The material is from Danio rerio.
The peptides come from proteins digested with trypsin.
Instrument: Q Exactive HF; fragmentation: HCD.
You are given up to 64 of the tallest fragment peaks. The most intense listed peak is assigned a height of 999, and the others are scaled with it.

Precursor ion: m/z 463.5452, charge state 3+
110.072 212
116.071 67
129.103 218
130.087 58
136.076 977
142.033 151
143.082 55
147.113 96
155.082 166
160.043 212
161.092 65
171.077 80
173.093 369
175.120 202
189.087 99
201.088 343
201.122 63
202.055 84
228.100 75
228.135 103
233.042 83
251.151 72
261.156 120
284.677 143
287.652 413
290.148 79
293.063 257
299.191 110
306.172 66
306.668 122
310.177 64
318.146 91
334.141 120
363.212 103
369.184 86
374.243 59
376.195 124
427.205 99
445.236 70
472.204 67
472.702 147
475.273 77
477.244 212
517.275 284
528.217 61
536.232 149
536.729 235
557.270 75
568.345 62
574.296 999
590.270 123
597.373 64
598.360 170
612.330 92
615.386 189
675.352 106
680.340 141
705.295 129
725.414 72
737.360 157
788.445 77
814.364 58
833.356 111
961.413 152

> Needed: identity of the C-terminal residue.
Arginine, symbol R.

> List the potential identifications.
{"AEVQQQDYHDR": 0.99}

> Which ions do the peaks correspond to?
mz,ion
136.076,imm(Y)
173.093,a2
201.088,b2
536.729,y8-NH3++
110.072,imm(H)
175.120,y1
961.413,y7
536.232,y8-H2O++
472.702,y7-NH3++
705.295,y5
590.270,y4
833.356,y6
427.205,y3
290.148,y2
472.204,y7-H2O++

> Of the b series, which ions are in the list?
b2.